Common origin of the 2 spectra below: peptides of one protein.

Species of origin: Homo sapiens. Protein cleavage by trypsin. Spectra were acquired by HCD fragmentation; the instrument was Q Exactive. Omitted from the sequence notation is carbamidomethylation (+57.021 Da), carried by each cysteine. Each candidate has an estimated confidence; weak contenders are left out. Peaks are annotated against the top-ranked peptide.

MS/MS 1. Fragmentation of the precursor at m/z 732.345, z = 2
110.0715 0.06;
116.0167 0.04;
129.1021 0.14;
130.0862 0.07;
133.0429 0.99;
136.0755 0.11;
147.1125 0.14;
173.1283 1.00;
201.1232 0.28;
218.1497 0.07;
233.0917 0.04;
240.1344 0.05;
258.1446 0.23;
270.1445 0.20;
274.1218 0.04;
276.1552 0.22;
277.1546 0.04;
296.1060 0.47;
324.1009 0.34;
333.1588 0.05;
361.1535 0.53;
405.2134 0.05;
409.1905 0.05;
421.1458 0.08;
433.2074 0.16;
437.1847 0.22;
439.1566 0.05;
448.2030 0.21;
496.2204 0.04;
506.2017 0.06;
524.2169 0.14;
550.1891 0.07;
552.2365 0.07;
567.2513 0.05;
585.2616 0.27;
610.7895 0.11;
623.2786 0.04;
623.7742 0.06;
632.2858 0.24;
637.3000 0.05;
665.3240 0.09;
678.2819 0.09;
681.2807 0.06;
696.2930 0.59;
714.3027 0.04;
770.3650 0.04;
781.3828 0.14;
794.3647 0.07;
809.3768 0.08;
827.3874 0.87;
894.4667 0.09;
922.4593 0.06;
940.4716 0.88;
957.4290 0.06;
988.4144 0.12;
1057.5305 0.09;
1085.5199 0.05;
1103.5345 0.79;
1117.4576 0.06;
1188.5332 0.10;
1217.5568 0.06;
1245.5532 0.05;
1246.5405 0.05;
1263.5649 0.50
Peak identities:
m/z 147.1125: y1 +K
m/z 276.1552: y2 +E
m/z 448.2030: y4 +GD
m/z 585.2616: y5 +H
m/z 714.3027: y6 +T(+27.99)
m/z 827.3874: y7 +I
m/z 940.4716: y8 +I
m/z 1103.5345: y9 +Y
m/z 1263.5649: y10 +C
m/z 632.2858: y10(2+)
m/z 201.1232: b2 +SL
m/z 361.1535: b3 +C
m/z 524.2169: b4 +Y
m/z 637.3000: b5 +I
m/z 1188.5332: b10
m/z 129.1021: y1-H2O
m/z 130.0862: y1-NH3
m/z 258.1446: y2-H2O
m/z 567.2513: y5-H2O
m/z 696.2930: y6-H2O
m/z 809.3768: y7-H2O
m/z 922.4593: y8-H2O
m/z 1085.5199: y9-H2O
m/z 1245.5532: y10-H2O
m/z 1246.5405: y10-NH3
m/z 623.2786: y10-H2O(2+)
m/z 623.7742: y10-NH3(2+)
m/z 506.2017: b4-H2O
m/z 173.1283: a2
m/z 333.1588: a3
m/z 496.2204: a4
m/z 274.1218: internal-LC
m/z 277.1546: internal-YI
m/z 296.1060: internal-CY-CO
m/z 324.1009: internal-CY
m/z 437.1847: internal-LCY
m/z 439.1566: internal-T(+27.99)HGD
m/z 110.0715: Imm-H
m/z 133.0429: Imm-C(cam)
m/z 136.0755: Imm-Y
Putative peptide: SLCYIIT(+27.99)HGDEK [90%]

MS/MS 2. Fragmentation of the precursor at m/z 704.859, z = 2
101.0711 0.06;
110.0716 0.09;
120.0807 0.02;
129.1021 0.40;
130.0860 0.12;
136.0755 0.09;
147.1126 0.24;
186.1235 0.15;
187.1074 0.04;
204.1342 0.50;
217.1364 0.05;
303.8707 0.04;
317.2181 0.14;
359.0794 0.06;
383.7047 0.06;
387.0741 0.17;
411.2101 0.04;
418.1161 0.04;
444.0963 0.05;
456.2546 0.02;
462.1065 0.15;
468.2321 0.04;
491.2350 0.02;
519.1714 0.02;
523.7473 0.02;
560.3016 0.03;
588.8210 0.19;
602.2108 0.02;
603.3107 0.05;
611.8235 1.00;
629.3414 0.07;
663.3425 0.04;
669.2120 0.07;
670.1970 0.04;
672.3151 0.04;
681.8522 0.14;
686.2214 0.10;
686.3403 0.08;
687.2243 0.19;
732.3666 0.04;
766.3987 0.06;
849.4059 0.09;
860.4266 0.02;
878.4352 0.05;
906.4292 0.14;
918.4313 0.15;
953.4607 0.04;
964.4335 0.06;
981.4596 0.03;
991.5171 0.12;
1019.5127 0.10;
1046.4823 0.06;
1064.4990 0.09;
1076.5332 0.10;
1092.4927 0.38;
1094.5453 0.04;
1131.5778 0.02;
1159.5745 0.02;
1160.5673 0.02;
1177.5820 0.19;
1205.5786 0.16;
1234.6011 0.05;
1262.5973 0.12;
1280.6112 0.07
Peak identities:
m/z 147.1126: y1 +K
m/z 204.1342: y2 +G
m/z 317.2181: y3 +L
m/z 560.3016: y5 +S(+27.99)Q
m/z 953.4607: y8 +ETY
m/z 611.8235: y10(2+) +LR
m/z 456.2546: b4
m/z 686.3403: b6 +ET
m/z 849.4059: b7 +Y
m/z 964.4335: b8 +S(+27.99)
m/z 1092.4927: b9 +Q
m/z 1205.5786: b10 +L
m/z 1262.5973: b11 +G
m/z 129.1021: y1-H2O
m/z 130.0860: y1-NH3
m/z 186.1235: y2-H2O
m/z 187.1074: y2-NH3
m/z 603.3107: y10-NH3(2+)
m/z 1064.4990: a9
m/z 1177.5820: a10
m/z 1234.6011: a11
m/z 101.0711: Imm-Q
m/z 136.0755: Imm-Y
Putative peptide: ADLRETYS(+27.99)QLGK [90%]

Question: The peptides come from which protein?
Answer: Myosin regulatory light chain 2, atrial isoform (MYL7, Q01449).

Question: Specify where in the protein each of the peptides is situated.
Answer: ADLRETYSQLGK (55-66), SLCYIITHGDEK (162-173).

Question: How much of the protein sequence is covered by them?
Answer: Covered residues: 24/175 (14%).